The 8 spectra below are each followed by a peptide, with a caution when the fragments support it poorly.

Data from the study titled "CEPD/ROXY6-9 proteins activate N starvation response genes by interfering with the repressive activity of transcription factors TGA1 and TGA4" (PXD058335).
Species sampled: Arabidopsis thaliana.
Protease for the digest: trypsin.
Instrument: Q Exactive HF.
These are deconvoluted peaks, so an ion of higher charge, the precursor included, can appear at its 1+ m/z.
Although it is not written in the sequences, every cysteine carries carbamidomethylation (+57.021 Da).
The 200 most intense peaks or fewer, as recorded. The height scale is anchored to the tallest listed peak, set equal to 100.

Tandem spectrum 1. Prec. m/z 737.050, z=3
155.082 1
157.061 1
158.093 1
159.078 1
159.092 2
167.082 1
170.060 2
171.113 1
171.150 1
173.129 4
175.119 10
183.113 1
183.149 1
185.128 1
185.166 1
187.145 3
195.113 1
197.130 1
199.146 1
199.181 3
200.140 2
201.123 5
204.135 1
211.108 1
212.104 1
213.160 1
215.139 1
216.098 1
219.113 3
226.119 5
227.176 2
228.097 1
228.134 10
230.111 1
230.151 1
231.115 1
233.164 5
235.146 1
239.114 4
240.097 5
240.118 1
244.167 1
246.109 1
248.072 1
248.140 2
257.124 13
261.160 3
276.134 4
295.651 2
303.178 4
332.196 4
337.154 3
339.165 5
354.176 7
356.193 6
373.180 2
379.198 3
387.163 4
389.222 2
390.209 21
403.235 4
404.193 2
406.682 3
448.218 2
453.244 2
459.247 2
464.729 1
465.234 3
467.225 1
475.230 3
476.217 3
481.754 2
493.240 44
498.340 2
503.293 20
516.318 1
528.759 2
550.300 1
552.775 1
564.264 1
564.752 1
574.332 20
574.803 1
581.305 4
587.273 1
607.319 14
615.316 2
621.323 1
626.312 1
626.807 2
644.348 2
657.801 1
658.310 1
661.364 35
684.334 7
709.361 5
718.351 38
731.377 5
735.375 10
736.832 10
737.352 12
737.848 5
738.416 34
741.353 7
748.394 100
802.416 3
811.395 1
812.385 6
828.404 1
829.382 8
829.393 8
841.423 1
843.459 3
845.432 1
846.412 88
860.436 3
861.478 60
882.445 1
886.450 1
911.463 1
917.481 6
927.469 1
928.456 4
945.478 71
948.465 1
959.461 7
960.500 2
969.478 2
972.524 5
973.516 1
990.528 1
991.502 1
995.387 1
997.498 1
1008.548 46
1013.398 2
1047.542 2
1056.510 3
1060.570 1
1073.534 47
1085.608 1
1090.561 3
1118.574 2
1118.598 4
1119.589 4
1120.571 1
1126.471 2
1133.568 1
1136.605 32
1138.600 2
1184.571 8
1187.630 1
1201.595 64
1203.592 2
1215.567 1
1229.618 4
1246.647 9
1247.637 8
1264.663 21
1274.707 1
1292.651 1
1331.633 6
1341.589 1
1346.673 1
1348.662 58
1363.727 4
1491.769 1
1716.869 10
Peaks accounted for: 175.119 -> y1+, 303.178 -> y2+, 390.209 -> y3+, 503.293 -> y4+, 574.332 -> y5+, 661.364 -> y6+, 748.394 -> y7+, 861.478 -> y8+, 1008.548 -> y9+, 1136.605 -> y10+, 1264.663 -> y11+, 1363.727 -> y12+, 195.113 -> b2+, 379.198 -> b4+, 493.240 -> b5+, 718.351 -> b7+, 846.412 -> b8+, 945.478 -> b9+, 1073.534 -> b10+, 1201.595 -> b11+, 1348.662 -> b12+, 158.093 -> y1-NH3+, 373.180 -> y3-NH3+, 990.528 -> y9-H2O+, 1118.598 -> y10-H2O+, 1119.589 -> y10-NH3+, 1246.647 -> y11-H2O+, 1047.542 -> y19-H2O++, 475.230 -> b5-H2O+, 476.217 -> b5-NH3+, 828.404 -> b8-H2O+, 829.382 -> b8-NH3+, 927.469 -> b9-H2O+, 928.456 -> b9-NH3+, 1056.510 -> b10-NH3+, 1184.571 -> b11-NH3+, 1331.633 -> b12-NH3+, 917.481 -> a9+, 731.377 -> prec-NH3+++, 159.078 -> internal SA, 173.129 -> internal LS-CO, 183.113 -> internal LS-H2O, 185.128 -> internal AL, 200.140 -> internal QV-CO, 201.123 -> internal LS, 212.104 -> internal NP, 216.098 -> internal SQ, 226.119 -> internal PQ, 228.097 -> internal SSA-H2O, 228.134 -> internal QV, 233.164 -> internal FL-CO, 246.109 -> internal SSA, 248.140 -> internal QF-CO, 257.124 -> internal QQ, 261.160 -> internal FL, 276.134 -> internal QF, 354.176 -> internal PQQ, 356.193 -> internal QQV, 404.193 -> internal QQF, 453.244 -> internal PQQV, 581.305 -> internal PQQVQ, 709.361 -> internal PQQVQQ
First choice: PPPSNPQQVQQFLSSALSQR (prob. 0.99)
PTMs: none
Formula: C96H153N29O31
Bond coverage: 16 of 19
Order not fixed by the main ion series: P3-S4, P6-Q7

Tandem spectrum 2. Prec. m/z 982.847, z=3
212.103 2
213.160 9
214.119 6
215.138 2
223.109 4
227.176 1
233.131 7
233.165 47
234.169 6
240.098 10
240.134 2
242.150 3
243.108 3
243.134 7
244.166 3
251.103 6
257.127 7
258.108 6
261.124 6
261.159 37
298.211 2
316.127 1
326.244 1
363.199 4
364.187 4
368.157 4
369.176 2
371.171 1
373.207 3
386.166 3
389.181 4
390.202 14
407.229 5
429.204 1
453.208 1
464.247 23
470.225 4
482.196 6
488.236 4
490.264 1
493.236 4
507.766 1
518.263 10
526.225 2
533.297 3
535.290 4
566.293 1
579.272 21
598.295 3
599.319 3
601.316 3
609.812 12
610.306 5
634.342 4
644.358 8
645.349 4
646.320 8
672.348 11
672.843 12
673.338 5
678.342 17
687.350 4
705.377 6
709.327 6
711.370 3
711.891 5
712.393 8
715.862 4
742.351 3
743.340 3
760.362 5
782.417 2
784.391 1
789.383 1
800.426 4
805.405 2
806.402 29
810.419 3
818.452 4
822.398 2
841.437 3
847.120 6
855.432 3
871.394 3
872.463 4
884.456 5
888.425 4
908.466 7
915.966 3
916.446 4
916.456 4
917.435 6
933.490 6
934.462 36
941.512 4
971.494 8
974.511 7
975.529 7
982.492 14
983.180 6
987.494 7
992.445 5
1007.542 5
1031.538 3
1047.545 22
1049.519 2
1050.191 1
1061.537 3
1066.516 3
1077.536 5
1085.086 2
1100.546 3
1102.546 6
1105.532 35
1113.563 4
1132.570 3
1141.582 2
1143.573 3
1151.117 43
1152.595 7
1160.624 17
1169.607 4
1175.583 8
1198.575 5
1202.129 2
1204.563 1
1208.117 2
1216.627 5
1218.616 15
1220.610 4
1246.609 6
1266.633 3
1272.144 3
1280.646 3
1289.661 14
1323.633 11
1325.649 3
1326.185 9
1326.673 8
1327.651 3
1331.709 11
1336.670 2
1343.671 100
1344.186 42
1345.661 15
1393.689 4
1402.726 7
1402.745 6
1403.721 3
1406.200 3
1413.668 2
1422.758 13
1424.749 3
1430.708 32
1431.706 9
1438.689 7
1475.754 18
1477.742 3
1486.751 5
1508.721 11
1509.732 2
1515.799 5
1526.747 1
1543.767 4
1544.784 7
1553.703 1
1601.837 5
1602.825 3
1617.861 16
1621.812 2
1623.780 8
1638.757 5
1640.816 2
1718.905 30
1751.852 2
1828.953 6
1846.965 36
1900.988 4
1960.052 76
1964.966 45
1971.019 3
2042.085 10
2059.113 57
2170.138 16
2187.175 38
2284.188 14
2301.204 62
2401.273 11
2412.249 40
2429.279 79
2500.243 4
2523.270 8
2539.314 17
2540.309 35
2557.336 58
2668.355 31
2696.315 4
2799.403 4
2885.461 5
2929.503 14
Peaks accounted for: 363.199 -> y3+, 464.247 -> y4+, 579.272 -> y5+, 678.342 -> y6+, 806.402 -> y7+, 934.462 -> y8+, 1047.545 -> y9+, 1160.624 -> y10+, 1289.661 -> y11+, 1475.754 -> y12+, 1617.861 -> y13+, 1718.905 -> y14+, 1846.965 -> y15+, 1960.052 -> y16+, 2059.113 -> y17+, 2187.175 -> y18+, 2301.204 -> y19+, 1151.117 -> y19++, 2429.279 -> y20+, 2557.336 -> y21+, 261.159 -> b2+, 390.202 -> b3+, 518.263 -> b4+, 646.320 -> b5+, 760.362 -> b6+, 888.425 -> b7+, 987.494 -> b8+, 789.383 -> y7-NH3+, 916.446 -> y8-H2O+, 917.435 -> y8-NH3+, 800.426 -> y13-H2O++, 1828.953 -> y15-H2O+, 2042.085 -> y17-NH3+, 2170.138 -> y18-NH3+, 1085.086 -> y18-H2O++, 2284.188 -> y19-NH3+, 2412.249 -> y20-NH3+, 2539.314 -> y21-H2O+, 2540.309 -> y21-NH3+, 2668.355 -> y22-H2O+, 742.351 -> b6-H2O+, 743.340 -> b6-NH3+, 871.394 -> b7-NH3+, 233.165 -> a2+, 490.264 -> a4+, 213.160 -> internal VL, 215.138 -> internal LE-CO, 227.176 -> internal LL, 240.098 -> internal EQ-H2O, 242.150 -> internal LQ, 243.108 -> internal QN, 243.134 -> internal LE, 244.166 -> internal TK[+14.0157], 257.127 -> internal QQ, 258.108 -> internal EQ, 316.127 -> internal WE, 368.157 -> internal EQQ-H2O, 386.166 -> internal EQQ, 234.169 -> a2+ M+1
First choice: FLEQQNQVLQTK[+14.0157]WELLQQVDTSTR (prob. 0.90)
PTMs: methylation on K12
Formula: C130H208N36O42
Bond coverage: 20 of 23
Order not fixed by the main ion series: F1-L2, S22-R24

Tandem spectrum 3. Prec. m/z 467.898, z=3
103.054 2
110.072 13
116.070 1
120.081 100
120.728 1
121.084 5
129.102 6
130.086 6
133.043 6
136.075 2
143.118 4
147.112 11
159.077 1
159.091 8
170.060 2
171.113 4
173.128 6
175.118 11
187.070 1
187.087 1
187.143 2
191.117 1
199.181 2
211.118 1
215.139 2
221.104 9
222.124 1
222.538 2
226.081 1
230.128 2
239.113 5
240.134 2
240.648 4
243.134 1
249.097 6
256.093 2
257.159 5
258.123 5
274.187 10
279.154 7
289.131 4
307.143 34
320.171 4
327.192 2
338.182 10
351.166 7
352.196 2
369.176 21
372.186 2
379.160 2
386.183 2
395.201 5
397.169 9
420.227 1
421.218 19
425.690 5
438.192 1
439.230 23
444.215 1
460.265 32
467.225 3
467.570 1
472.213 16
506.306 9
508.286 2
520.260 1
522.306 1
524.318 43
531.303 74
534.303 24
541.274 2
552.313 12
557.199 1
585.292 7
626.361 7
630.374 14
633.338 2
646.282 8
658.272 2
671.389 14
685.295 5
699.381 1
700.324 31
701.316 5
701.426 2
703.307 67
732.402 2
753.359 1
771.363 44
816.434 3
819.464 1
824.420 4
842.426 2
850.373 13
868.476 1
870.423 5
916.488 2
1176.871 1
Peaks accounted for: 147.112 -> y1+, 307.143 -> y2+, 420.227 -> y3+, 646.282 -> y5+, 703.307 -> y6+, 850.373 -> y7+, 425.690 -> y7++, 338.182 -> b3+, 439.230 -> b4+, 552.313 -> b5+, 699.381 -> b6+, 129.102 -> y1-H2O+, 130.086 -> y1-NH3+, 289.131 -> y2-H2O+, 685.295 -> y6-H2O+, 320.171 -> b3-H2O+, 421.218 -> b4-H2O+, 534.303 -> b5-H2O+, 173.128 -> a2+, 524.318 -> a5+, 671.389 -> a6+, 187.143 -> internal TL-CO, 211.118 -> internal HT-CO, 215.139 -> internal TL, 221.104 -> internal HT-H2O, 239.113 -> internal HT, 243.134 -> internal EL, 352.196 -> internal LHT, 397.169 -> internal GD[-18.0106]EL, 110.072 -> imm(H), 120.081 -> imm(F), 133.043 -> imm(C(cam)), 121.084 -> imm(F) M+1
First choice: SLHTLFGD[-18.0106]ELCK (prob. 0.80) / SLHTLFGDE[-18.0106]LCK (prob. 0.10)
Positional isomers that this scan does not fully resolve.

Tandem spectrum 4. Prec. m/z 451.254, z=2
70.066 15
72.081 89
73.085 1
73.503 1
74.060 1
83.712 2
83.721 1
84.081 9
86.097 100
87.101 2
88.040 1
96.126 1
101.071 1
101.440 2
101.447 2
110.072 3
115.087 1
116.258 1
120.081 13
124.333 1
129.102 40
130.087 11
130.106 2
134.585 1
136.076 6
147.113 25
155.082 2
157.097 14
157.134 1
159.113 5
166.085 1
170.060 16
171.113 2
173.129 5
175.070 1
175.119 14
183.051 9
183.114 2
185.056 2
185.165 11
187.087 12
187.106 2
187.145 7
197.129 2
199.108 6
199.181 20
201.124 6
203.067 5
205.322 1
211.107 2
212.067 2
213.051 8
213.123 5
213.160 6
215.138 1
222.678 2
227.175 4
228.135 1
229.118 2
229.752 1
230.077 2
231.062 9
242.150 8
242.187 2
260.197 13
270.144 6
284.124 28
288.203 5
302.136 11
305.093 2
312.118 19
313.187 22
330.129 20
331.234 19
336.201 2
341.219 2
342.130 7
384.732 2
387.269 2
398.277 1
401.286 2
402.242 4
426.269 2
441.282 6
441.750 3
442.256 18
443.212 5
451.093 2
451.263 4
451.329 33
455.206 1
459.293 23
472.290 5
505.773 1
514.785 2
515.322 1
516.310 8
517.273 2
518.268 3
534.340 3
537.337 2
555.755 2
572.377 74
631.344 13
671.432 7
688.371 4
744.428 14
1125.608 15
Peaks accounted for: 147.113 -> y1+, 260.197 -> y2+, 331.234 -> y3+, 459.293 -> y4+, 572.377 -> y5+, 231.062 -> b2+, 330.129 -> b3+, 443.212 -> b4+, 129.102 -> y1-H2O+, 130.087 -> y1-NH3+, 242.187 -> y2-H2O+, 441.282 -> y4-H2O+, 213.051 -> b2-H2O+, 312.118 -> b3-H2O+, 203.067 -> a2+, 302.136 -> a3+, 159.113 -> internal SV-CO, 185.165 -> internal VI-CO, 187.106 -> internal SV, 213.160 -> internal VI, 242.150 -> internal IQ, 313.187 -> internal IQA, 341.219 -> internal VIQ, 426.269 -> internal IQAL, 72.081 -> imm(V), 84.081 -> imm(K-NH3), 86.097 -> imm(L/I), 88.040 -> imm(D), 101.071 -> imm(Q), 73.085 -> imm(V) M+1, 87.101 -> imm(L/I) M+1, 130.106 -> y1-H2O+ M+1
First choice: [+27.9949]-DSVIQALK (prob. 0.70) / DS[+27.9949]VIQALK (prob. 0.15)
Positional isomers that this scan does not fully resolve.

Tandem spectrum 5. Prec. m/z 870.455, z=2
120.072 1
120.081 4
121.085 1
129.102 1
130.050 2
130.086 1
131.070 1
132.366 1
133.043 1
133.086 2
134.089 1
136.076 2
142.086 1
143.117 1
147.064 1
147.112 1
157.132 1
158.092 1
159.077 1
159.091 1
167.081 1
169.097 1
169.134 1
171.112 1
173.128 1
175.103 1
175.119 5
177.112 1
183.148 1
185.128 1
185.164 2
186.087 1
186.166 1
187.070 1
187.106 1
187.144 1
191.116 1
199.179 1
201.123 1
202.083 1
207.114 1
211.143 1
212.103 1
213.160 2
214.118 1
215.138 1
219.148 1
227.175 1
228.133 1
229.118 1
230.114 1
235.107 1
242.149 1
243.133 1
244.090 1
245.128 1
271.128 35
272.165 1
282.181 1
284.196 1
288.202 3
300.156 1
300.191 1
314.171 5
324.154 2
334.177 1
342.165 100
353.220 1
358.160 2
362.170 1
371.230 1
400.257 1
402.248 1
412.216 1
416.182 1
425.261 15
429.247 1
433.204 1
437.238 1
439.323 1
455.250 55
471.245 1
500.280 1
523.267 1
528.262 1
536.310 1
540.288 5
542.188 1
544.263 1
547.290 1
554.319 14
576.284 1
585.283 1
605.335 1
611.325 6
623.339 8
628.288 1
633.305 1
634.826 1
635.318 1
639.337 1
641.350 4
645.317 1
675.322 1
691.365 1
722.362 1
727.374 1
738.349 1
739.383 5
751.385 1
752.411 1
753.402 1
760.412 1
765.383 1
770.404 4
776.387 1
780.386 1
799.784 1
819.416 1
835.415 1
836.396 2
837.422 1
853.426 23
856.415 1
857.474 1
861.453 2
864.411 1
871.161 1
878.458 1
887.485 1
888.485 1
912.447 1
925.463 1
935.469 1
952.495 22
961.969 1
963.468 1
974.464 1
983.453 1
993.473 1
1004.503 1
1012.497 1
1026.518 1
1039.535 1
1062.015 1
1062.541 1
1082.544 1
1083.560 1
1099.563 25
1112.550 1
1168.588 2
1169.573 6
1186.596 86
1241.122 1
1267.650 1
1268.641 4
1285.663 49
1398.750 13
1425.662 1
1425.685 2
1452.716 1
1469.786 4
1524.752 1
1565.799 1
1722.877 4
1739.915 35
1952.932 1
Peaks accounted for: 175.119 -> y1+, 288.202 -> y2+, 425.261 -> y3+, 540.288 -> y4+, 611.325 -> y5+, 739.383 -> y6+, 853.426 -> y7+, 952.495 -> y8+, 1099.563 -> y9+, 1186.596 -> y10+, 1285.663 -> y11+, 1398.750 -> y12+, 1469.786 -> y13+, 142.086 -> b1+, 271.128 -> b2+, 342.165 -> b3+, 455.250 -> b4+, 554.319 -> b5+, 641.350 -> b6+, 887.485 -> b8+, 1452.716 -> b13+, 1565.799 -> b14+, 158.092 -> y1-NH3+, 523.267 -> y4-NH3+, 722.362 -> y6-NH3+, 835.415 -> y7-H2O+, 836.396 -> y7-NH3+, 935.469 -> y8-NH3+, 1082.544 -> y9-NH3+, 1168.588 -> y10-H2O+, 1169.573 -> y10-NH3+, 585.283 -> y10-NH3++, 1267.650 -> y11-H2O+, 1268.641 -> y11-NH3+, 634.826 -> y11-NH3++, 691.365 -> y12-NH3++, 324.154 -> b3-H2O+, 437.238 -> b4-H2O+, 536.310 -> b5-H2O+, 623.339 -> b6-H2O+, 770.404 -> b7-H2O+, 243.133 -> a2+, 314.171 -> a3+, 861.453 -> prec-H2O++, 1739.915 -> prec+, 157.132 -> internal AL-CO, 159.077 -> internal AD-CO, 169.097 -> internal VS-H2O, 185.128 -> internal AL, 185.164 -> internal LV-CO, 187.070 -> internal AD, 187.106 -> internal VS, 207.114 -> internal SF-CO, 213.160 -> internal LV, 214.118 -> internal VN, 235.107 -> internal SF, 282.181 -> internal LVS-H2O, 284.196 -> internal ALV, 300.191 -> internal LVS, 334.177 -> internal VSF, 371.230 -> internal ALVS, 120.081 -> imm(F), 121.085 -> imm(F) M+1, 186.166 -> internal LV-CO M+1, 888.485 -> b8+ M+1
First choice: [+27.9949]-LEALVSFVNQADHLR (prob. 0.90)
PTMs: formylation on the N-terminus
Formula: C77H122N22O24
Bond coverage: 14 of 14
Order not fixed by the main ion series: none

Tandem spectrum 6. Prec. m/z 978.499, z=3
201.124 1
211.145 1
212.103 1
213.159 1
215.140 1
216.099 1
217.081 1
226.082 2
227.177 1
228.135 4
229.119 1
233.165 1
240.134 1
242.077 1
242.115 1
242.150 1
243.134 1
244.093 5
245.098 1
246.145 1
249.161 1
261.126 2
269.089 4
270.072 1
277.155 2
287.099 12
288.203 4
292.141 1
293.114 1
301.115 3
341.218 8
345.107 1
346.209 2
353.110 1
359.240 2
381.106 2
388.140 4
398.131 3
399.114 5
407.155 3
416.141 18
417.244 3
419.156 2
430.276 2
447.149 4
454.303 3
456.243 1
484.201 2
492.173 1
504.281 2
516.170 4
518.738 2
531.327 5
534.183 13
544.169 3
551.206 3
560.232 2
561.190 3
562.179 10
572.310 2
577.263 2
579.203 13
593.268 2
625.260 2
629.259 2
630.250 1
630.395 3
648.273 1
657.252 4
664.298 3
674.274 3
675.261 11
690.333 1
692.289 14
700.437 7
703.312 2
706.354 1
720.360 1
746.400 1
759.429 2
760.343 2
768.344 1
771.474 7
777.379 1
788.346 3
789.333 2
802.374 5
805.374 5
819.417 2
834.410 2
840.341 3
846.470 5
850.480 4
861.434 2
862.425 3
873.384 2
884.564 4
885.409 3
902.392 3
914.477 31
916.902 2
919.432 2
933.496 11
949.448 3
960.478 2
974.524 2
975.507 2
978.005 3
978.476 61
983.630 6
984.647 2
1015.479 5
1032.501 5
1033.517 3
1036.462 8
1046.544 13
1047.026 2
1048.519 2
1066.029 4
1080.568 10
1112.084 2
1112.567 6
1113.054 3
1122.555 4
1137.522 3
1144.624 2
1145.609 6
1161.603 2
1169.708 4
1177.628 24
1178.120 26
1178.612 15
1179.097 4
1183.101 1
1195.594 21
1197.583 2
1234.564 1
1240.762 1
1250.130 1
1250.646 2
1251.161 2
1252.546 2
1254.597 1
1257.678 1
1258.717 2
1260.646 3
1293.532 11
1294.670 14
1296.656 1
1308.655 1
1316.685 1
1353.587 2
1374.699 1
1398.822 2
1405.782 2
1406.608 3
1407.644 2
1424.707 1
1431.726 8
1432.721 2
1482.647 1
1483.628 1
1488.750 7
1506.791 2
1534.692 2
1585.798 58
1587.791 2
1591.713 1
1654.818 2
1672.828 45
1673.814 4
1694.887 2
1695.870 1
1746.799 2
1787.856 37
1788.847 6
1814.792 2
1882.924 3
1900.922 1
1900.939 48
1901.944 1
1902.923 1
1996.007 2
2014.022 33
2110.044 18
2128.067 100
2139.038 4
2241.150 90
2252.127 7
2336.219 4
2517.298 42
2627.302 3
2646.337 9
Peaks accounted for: 346.209 -> y3+, 417.244 -> y4+, 700.437 -> y7+, 771.474 -> y8+, 884.564 -> y9+, 983.630 -> y10+, 1169.708 -> y12+, 1240.762 -> y13+, 1398.822 -> y15+, 703.312 -> b6+, 802.374 -> b7+, 949.448 -> b8+, 1293.532 -> b11+, 1406.608 -> b12+, 768.344 -> b13++, 2517.298 -> b24+, 1294.670 -> b25++, 788.346 -> b14-NH3++, 1746.799 -> b16-H2O+, 1137.522 -> b22-NH3++, 1250.130 -> b24-H2O++
First choice: YSDSHLVFNDDIQ[+0.9840]GTASVVLAGLIAAQK (prob. 0.40) / YSDSHLVFNDDIQGTASVVLAGLIAAQK picked at isotope +1 (prob. 0.30)
The extra dalton could be deamidation or an isotope peak.

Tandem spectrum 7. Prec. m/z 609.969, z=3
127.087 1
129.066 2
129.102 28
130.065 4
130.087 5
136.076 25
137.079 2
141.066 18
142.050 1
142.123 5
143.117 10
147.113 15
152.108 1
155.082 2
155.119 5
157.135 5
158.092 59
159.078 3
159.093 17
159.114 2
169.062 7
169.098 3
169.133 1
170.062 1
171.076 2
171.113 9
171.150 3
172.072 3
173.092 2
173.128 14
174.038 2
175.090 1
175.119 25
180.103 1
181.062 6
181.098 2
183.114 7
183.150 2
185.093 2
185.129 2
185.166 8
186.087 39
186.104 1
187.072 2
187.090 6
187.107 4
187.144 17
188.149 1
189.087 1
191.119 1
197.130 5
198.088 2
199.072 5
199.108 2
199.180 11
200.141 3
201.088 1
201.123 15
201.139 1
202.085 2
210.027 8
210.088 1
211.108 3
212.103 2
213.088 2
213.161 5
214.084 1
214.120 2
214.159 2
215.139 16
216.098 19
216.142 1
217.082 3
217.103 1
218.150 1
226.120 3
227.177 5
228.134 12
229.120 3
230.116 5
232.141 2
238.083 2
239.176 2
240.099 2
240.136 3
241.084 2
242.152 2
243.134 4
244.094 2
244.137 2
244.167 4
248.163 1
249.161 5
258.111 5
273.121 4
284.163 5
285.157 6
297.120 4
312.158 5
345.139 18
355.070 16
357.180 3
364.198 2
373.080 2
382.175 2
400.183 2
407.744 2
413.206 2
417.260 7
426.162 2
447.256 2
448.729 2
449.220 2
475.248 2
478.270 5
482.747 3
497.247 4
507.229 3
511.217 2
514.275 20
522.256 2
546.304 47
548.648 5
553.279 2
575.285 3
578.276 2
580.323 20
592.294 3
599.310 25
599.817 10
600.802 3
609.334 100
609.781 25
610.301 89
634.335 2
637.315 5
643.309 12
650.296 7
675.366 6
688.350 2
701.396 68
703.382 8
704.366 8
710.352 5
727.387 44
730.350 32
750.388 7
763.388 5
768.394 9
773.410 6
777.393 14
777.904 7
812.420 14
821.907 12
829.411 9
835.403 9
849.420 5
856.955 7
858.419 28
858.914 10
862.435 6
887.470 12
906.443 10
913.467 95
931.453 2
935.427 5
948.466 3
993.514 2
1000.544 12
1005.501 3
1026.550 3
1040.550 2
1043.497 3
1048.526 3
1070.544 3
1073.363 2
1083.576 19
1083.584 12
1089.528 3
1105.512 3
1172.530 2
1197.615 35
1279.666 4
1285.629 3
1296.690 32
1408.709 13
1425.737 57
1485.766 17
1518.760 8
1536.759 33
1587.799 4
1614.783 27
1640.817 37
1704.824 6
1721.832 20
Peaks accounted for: 175.119 -> y1+, 152.108 -> y2++, 417.260 -> y3+, 580.323 -> y4+, 727.387 -> y5+, 364.198 -> y5++, 913.467 -> y6+, 1026.550 -> y7+, 1083.576 -> y8+, 1197.615 -> y9+, 599.310 -> y9++, 1296.690 -> y10+, 1425.737 -> y11+, 777.393 -> y12++, 1640.817 -> y13+, 186.087 -> b2+, 273.121 -> b3+, 710.352 -> y5-NH3+, 448.729 -> y6-NH3++, 1279.666 -> y10-NH3+, 1408.709 -> y11-NH3+, 704.366 -> y11-H2O++, 1536.759 -> y12-NH3+, 768.394 -> y12-H2O++, 169.062 -> b2-NH3+, 158.092 -> a2+, 141.066 -> internal AS-H2O, 143.117 -> internal GI-CO, 159.078 -> internal AS, 171.113 -> internal GI, 172.072 -> internal NG, 198.088 -> internal SQ-H2O, 201.123 -> internal EV-CO, 211.108 -> internal EV-H2O, 214.120 -> internal VN, 216.098 -> internal SQ, 229.120 -> internal EV, 230.116 -> internal QE-CO, 240.099 -> internal QE-H2O, 258.111 -> internal QE, 285.157 -> internal NGI, 345.139 -> internal SQE, 400.183 -> internal EVNG, 553.279 -> internal FYNK, 610.301 -> internal IWFY, 136.076 -> imm(Y), 159.093 -> imm(W), 137.079 -> imm(Y) M+1, 187.090 -> b2+ M+1, 217.103 -> internal SQ M+1, 599.817 -> y9++ M+1
First choice: NASQEVNGIWFYNKR picked at isotope +2 (prob. 0.98)
PTMs: none
Formula: C82H120N24O24
Bond coverage: 13 of 14
Order not fixed by the main ion series: N1-A2

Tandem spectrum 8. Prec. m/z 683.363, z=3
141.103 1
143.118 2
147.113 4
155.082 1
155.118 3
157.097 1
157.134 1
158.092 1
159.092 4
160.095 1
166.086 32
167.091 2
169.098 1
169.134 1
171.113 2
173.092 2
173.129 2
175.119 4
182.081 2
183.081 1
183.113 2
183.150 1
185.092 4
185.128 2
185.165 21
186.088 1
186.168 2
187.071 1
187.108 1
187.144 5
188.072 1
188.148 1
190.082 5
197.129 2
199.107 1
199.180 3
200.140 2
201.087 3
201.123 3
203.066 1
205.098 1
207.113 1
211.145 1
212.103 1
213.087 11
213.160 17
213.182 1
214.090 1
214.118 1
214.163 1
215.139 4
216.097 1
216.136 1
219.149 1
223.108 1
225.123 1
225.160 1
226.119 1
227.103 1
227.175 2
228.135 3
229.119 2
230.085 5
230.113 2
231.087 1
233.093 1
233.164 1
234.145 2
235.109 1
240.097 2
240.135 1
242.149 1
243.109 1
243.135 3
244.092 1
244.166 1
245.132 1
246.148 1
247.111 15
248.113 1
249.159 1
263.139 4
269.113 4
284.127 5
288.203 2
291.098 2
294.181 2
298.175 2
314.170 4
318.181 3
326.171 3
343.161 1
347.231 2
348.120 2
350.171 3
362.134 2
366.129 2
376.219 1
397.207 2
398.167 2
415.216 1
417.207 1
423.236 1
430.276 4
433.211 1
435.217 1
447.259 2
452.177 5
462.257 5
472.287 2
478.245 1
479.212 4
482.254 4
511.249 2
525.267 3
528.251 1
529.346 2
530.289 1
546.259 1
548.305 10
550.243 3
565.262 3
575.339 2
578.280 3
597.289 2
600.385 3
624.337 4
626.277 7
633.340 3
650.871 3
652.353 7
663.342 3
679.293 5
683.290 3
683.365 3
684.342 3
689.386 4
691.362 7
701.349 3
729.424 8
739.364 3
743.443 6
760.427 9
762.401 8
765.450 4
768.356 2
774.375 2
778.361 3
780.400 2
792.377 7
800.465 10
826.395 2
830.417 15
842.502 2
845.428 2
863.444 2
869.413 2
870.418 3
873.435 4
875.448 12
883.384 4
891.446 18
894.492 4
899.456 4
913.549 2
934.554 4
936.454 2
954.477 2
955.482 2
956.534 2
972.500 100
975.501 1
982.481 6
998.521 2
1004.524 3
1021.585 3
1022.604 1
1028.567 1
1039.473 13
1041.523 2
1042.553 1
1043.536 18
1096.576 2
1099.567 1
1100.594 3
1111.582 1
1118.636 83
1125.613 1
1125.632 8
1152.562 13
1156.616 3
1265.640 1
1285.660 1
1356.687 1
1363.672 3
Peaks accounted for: 147.113 -> y1+, 234.145 -> y2+, 347.231 -> y3+, 462.257 -> y4+, 575.339 -> y5+, 689.386 -> y6+, 760.427 -> y7+, 875.448 -> y8+, 972.500 -> y9+, 1043.536 -> y10+, 1156.616 -> y11+, 1285.660 -> y12+, 1356.687 -> y13+, 213.160 -> b2+, 415.216 -> b4+, 578.280 -> b5+, 691.362 -> b6+, 762.401 -> b7+, 891.446 -> b8+, 1004.524 -> b9+, 216.136 -> y2-H2O+, 954.477 -> y9-H2O+, 955.482 -> y9-NH3+, 478.245 -> y9-NH3++, 397.207 -> b4-H2O+, 873.435 -> b8-H2O+, 185.165 -> a2+, 314.170 -> internal LAE, 343.161 -> internal NLD, 348.120 -> internal DSY-H2O, 366.129 -> internal DSY, 398.167 -> internal PDAN, 479.212 -> internal DSYL, 511.249 -> internal PDANL, 626.277 -> internal PDANLD, 186.168 -> a2+ M+1
First choice: LVDSYLAEIAPDANLDLSK picked at isotope +1 (prob. 0.90)
PTMs: none
Formula: C91H147N21O32
Bond coverage: 16 of 18
Order not fixed by the main ion series: L1-V2, D3-S4